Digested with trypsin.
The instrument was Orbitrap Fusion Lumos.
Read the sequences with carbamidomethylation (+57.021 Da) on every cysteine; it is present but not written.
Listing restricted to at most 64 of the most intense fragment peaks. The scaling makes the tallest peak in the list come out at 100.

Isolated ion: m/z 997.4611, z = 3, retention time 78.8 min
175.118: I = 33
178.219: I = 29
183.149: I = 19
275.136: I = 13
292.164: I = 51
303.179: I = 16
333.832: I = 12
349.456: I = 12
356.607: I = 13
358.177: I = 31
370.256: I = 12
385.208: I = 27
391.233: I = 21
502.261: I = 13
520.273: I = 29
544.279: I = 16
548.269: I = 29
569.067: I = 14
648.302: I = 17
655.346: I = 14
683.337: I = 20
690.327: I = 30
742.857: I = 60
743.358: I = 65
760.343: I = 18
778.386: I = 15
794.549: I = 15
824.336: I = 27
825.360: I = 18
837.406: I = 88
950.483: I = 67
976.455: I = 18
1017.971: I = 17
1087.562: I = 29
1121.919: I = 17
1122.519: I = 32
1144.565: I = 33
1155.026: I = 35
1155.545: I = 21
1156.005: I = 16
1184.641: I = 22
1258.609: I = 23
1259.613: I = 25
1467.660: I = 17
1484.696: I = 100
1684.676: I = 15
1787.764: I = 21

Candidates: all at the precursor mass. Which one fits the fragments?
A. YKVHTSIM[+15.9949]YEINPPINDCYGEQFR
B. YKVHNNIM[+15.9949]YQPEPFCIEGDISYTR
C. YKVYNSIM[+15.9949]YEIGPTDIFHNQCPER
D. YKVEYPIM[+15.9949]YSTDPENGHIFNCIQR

Best fit: D
b and y ions that find a matching peak: 3 for A, 3 for B, 3 for C and 15 for D.

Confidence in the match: 99%
Explained peaks: y1 (175.118); b2-NH3 (275.136); b2 (292.164); y2 (303.179); internal PIM[+15.9949] (358.177); b3 (391.233); b4-H2O (502.261); b4 (520.273); y8++ (544.279); a5 (655.346); b5 (683.337); y5 (690.327); y12++ (742.857); y12++ iso1 (743.358); y6 (837.406); y7 (950.483); y8 (1087.562); y9 (1144.565); y10 (1258.609); y10 iso1 (1259.613); y12-NH3 (1467.660); y12 (1484.696)